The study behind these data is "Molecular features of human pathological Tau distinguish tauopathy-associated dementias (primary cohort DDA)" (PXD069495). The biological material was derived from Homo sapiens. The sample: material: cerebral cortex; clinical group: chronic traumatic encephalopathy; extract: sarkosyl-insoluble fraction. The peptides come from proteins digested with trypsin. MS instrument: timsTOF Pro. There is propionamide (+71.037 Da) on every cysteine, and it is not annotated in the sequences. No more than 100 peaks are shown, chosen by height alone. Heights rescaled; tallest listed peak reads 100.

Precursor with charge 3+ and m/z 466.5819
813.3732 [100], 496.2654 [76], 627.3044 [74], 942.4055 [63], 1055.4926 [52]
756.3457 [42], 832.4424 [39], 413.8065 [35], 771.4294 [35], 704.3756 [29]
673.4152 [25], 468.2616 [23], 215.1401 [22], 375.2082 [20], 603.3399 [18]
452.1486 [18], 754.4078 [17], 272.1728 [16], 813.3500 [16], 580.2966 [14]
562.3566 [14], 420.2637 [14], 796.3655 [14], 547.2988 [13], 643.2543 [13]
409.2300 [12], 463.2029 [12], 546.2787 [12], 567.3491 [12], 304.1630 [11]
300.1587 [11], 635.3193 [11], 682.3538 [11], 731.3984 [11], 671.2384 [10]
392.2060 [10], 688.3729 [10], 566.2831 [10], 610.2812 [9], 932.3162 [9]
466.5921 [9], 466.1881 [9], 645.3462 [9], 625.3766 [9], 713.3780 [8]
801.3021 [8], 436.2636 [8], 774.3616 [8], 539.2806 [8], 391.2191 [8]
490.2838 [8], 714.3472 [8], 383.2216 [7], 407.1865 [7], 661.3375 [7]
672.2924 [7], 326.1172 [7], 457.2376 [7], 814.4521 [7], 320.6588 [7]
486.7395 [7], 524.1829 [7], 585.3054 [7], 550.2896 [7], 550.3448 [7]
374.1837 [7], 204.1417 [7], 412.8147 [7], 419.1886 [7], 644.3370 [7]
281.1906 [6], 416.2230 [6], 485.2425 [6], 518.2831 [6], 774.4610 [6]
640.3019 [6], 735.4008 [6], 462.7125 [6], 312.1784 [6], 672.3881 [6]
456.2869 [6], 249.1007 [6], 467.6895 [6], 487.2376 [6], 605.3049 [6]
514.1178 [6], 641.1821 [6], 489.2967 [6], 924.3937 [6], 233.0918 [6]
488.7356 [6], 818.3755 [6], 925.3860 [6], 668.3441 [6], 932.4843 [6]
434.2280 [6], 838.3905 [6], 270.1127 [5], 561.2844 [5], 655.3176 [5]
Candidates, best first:
1) KTLLEGEMSHPR (confident)
Mods: none
Monoisotopic mass: 1396.7133 Da
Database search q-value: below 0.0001
Protein: Low-density lipoprotein receptor-related protein 1B (LRP1B, Q9NZR2)
Residues: 637-648
Species: Homo sapiens
Fragment assignments: 215.1401 TL internal, 272.1728 y2, 300.1587 LEG internal, 391.2191 y3-H2O, 392.2060 y3-NH3, 407.1865 y7++, 409.2300 y3, 462.7125 y8-H2O++, 463.2029 y8-NH3++, 486.7395 b9-NH3++, 487.2376 b9-NH3++ M+1, 496.2654 y4, 567.3491 b5-H2O, 610.2812 y5-NH3, 627.3044 y5, 635.3193 y11++, 754.4078 b7-NH3, 756.3457 y6, 771.4294 b7, 813.3732 y7, 924.3937 y8-H2O, 942.4055 y8, 1055.4926 y9